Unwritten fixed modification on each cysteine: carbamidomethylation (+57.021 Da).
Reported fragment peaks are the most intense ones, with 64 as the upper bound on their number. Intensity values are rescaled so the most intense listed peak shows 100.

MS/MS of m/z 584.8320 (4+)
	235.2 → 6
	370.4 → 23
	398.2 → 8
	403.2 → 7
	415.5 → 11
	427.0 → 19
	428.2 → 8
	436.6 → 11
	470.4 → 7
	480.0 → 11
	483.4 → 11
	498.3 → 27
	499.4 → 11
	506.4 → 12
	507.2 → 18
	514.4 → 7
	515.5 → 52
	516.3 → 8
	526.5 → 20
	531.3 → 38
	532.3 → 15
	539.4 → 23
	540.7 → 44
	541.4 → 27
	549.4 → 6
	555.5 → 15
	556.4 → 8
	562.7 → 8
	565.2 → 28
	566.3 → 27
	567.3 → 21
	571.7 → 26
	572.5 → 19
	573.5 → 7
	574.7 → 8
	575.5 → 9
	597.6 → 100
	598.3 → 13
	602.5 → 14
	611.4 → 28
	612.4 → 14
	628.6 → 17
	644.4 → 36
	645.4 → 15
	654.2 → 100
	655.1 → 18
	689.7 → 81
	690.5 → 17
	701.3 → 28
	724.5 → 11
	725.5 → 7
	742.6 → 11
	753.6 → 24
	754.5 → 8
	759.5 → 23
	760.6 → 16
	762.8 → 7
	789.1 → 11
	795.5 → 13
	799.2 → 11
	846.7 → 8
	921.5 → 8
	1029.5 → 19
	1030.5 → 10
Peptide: FSPAQLDAQALIDLLRPLTPR picked at isotope +1
ID confidence: more likely than not, 80%
Also possible: FSPAQLDAEALIDLLRPLTPR [less likely, 5%]
More than one peptide fits the precursor and some of the fragments.
Peaks accounted for (first sequence): 370.4 = y6++, 427.0 = y7++, 483.4 = y8++, 597.6 = y10++, 654.2 = y11++, 436.6 = y11+++, 689.7 = y12++, 753.6 = y13++, 789.1 = y14++, 846.7 = y15++, 602.5 = y16+++, 701.3 = y19+++, 235.2 = b2, 403.2 = b4, 531.3 = b5, 644.4 = b6, 759.5 = b7, 1029.5 = b10, 515.5 = b10++, 628.6 = b12++, 742.6 = b14++, 799.2 = b15++, 506.4 = b10-H2O++, 532.3 = b5 13C, 645.4 = b6 13C, 1030.5 = b10 13C

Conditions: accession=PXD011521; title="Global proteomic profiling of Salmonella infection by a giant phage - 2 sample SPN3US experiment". Protein cleavage by trypsin. Instrument = LTQ Orbitrap Velos. Fragment m/z values are accurate only to about 0.5.